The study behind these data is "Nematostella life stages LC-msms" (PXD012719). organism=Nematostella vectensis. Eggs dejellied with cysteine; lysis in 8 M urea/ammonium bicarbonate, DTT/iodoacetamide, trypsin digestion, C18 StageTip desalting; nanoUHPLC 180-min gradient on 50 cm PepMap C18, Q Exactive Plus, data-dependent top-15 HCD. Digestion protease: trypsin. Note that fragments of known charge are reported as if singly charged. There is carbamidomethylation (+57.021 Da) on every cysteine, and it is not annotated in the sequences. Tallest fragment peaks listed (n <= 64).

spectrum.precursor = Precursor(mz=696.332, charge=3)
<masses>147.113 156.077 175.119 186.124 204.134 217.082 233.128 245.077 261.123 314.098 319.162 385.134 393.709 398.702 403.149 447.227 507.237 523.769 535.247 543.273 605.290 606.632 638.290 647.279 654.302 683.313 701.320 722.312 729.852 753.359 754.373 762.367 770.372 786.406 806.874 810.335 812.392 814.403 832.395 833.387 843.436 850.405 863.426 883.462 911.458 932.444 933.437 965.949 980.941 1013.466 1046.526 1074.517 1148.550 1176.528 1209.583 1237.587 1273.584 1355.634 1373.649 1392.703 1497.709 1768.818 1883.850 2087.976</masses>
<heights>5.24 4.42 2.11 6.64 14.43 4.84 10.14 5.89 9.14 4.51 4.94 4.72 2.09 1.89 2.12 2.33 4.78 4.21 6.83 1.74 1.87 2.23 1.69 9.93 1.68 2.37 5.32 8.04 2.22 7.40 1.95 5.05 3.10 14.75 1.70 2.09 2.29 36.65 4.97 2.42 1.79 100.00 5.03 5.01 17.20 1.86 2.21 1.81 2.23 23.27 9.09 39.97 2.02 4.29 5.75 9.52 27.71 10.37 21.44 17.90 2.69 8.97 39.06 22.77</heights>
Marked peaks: 147.113 [y1]; 186.124 [y2-H2O]; 204.134 [y2]; 233.128 [PY-CO internal]; 261.123 [PY internal]; 319.162 [y3]; 398.702 [b8-H2O++]; 447.227 [b9-H2O++]; 507.237 [y8++]; 647.279 [PYRDD internal]; 683.313 [b7-H2O]; 701.320 [b7]; 753.359 [y6]; 786.406 [a8]; 814.403 [b8]; 832.395 [y7-H2O]; 833.387 [y7-NH3]; 850.405 [y7]; 883.462 [a9]; 911.458 [b9]; 965.949 [y16++]; 1013.466 [y8]; 1046.526 [a10]; 1074.517 [b10]; 1176.528 [y9]; 1209.583 [a11]; 1237.587 [b11]; 1273.584 [y10]; 1497.709 [b13]; 1768.818 [b15]; 1883.850 [b16]
Candidate peptides: {"GVDDRGTLPYYPYRDDGK": 0.99}
Modified residues: none; Formula: C92H135N25O31; Calculated mass: 2085.9756 Da; Explained intensity: 73%; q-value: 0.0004; Observed mass: 2085.974 Da; Order not shown by the fragments: G1-V2, D3-T7, R14-D15